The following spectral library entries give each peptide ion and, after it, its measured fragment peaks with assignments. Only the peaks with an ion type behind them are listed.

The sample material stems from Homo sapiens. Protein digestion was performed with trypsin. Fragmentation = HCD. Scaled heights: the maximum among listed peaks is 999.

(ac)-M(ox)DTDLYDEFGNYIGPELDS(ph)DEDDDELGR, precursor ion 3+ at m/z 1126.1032
120.080  193 <immonium F>; 136.075  410 <immonium Y>; 155.081  183 <int(GP)>; 162.058  81 <a1>; 175.119  184 <y1>;
190.053  999 <b1>; 199.071  90 <int(DT-H2O)>; 199.107  106 <int(PE-CO)>; 215.114  80 <y2-NH3>; 217.082  105 <int(DT)>;
227.102  193 <int(PE)>; 232.140  314 <y2>; 241.081  145 <b2-CH4SO>; 245.076  129 <int(DE)>; 284.123  216 <int(GPE)>;
305.079  157 <b2>; 314.098  158 <int(DTD-H2O)>; 332.108  163 <int(DTD)>; 335.135  72 <int(GNY)>; 345.224  165 <y3>;
388.116  79 <b3-H2O>; 406.127  78 <b3>; 457.154  92 <b4-CH4SO>; 474.266  241 <y4>; 503.142  272 <b4-H2O>;
521.153  506 <b4>; 589.292  222 <y5>; 616.226  72 <b5-H2O>; 634.236  199 <b5>; 704.318  201 <y6>;
793.823  78 <y14-H3PO4 2+>; 819.343  167 <y7>; 822.333  90 <y15-H3PO4 2+>; 930.375  66 <y8-H2O>; 948.388  197 <y8>;
1063.413  65 <y9>; 1132.436  165 <y10-H3PO4>; 1247.461  345 <y11-H3PO4>; 1360.544  148 <y12-H3PO4>; 1489.589  75 <y13-H3PO4>;
1586.645  119 <y14-H3PO4>; 1643.660  328 <y15-H3PO4>; 1741.635  86 <y15>
Assignment confidence: very strong, 99%

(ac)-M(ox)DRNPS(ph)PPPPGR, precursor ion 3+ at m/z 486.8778
158.092  97 <y1-NH3>; 175.119  405 <y1>; 190.053  268 <b1>; 312.166  148 <y3-NH3>; 329.193  288 <y3>;
408.234  133 <y4-H2O>; 409.218  406 <y4-NH3>; 426.245  993 <y4>; 461.179  83 <b3>; 511.224  258 <b4-CH4SO>;
523.297  999 <y5>; 575.222  360 <b4>; 586.299  108 <y11-H3PO4 2+>; 620.349  94 <y6>
Assignment confidence: very strong, 99%

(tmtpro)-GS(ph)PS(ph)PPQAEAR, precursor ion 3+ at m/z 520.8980
158.092  146 <y1-NH3>; 175.118  356 <y1>; 246.155  323 <y2>; 305.213  214 <tag ion>; 362.235  153 <b1>;
384.702  87 <y7 2+>; 431.256  220 <b2-H3PO4>; 446.234  203 <y4>; 557.266  78 <y5-NH3>; 574.292  192 <y5>;
671.345  999 <y6>; 695.308  175 <b4-H3PO4>; 768.396  104 <y7>
Assignment confidence: very strong, 99%